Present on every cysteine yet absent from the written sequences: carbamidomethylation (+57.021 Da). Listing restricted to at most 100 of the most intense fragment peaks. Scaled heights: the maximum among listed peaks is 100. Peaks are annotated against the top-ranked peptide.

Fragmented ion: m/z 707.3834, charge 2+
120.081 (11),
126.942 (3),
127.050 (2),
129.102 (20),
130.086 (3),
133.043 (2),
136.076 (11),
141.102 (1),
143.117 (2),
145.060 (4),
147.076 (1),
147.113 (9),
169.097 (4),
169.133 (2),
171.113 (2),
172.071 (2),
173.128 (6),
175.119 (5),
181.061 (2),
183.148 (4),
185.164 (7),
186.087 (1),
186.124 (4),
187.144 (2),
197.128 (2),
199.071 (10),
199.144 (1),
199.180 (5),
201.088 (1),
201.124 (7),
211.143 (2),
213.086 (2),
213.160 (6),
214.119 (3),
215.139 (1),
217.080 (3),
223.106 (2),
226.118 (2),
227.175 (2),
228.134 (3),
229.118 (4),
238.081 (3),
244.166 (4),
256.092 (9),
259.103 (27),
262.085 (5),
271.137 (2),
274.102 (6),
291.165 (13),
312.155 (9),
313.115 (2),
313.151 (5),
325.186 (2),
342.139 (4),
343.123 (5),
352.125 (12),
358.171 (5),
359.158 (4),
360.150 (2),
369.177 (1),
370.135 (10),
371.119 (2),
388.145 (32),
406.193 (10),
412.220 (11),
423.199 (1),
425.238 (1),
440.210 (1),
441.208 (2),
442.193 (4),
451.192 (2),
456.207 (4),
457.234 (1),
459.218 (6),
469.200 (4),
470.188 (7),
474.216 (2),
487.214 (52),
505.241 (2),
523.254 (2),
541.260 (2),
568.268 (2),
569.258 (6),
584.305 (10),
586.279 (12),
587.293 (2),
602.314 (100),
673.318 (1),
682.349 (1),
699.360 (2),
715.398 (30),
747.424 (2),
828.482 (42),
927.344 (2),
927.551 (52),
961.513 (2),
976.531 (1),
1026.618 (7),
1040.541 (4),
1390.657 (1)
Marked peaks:
| m/z | ion |
|---|---|
| 147.113 | y(1) +K |
| 291.165 | y(3) +GS |
| 406.193 | y(4) +D |
| 602.314 | y(6) +PV |
| 715.398 | y(7) +I |
| 828.482 | y(8) +I |
| 927.551 | y(9) +V |
| 1026.618 | y(10) +V |
| 217.080 | b(2) +[+42.0106]-SS |
| 274.102 | b(3) +G |
| 388.145 | b(4) +N |
| 487.214 | b(5) +V |
| 586.279 | b(6) +V |
| 699.360 | b(7) +I |
| 129.102 | y(1)-H2O |
| 130.086 | y(1)-NH3 |
| 584.305 | y(6)-H2O |
| 199.071 | b(2)-H2O |
| 256.092 | b(3)-H2O |
| 370.135 | b(4)-H2O |
| 371.119 | b(4)-NH3 |
| 469.200 | b(5)-H2O |
| 470.188 | b(5)-NH3 |
| 568.268 | b(6)-H2O |
| 569.258 | b(6)-NH3 |
| 360.150 | a(4) |
| 459.218 | a(5) |
| 127.050 | int. SG-H2O |
| 145.060 | int. SG |
| 169.133 | int. PV-CO |
| 172.071 | int. GN |
| 183.148 | int. IP-CO |
| 185.164 | int. VI-CO |
| 186.124 | int. NV-CO |
| 197.128 | int. PV |
| 199.144 | int. VV |
| 199.180 | int. II-CO |
| 211.143 | int. IP |
| 213.160 | int. VI |
| 214.119 | int. NV |
| 227.175 | int. II |
| 259.103 | int. SGN |
| 312.155 | int. PVD |
| 358.171 | int. SGNV |
| 359.158 | int. VDGS |
| 369.177 | int. PVDG |
| 425.238 | int. IPVD |
| 456.207 | int. PVDGS |
Sequences that fit:
#1 [+42.0106]-SSGNVVIIPVDGSK (prob. 99%)
Mods: acetylation on the N-terminus | Chemical formula: C61H104N16O22 | Precursor error: +0.8 ppm | Matched intensity: 77% | Cleavages seen: 10 of 13 | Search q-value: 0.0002 | Observed mass: 1412.752 Da | Order taken from the database: S1-S2, P9-V10, G12-S13

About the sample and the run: The peptides come from proteins digested with trypsin. Fragmentation | HCD.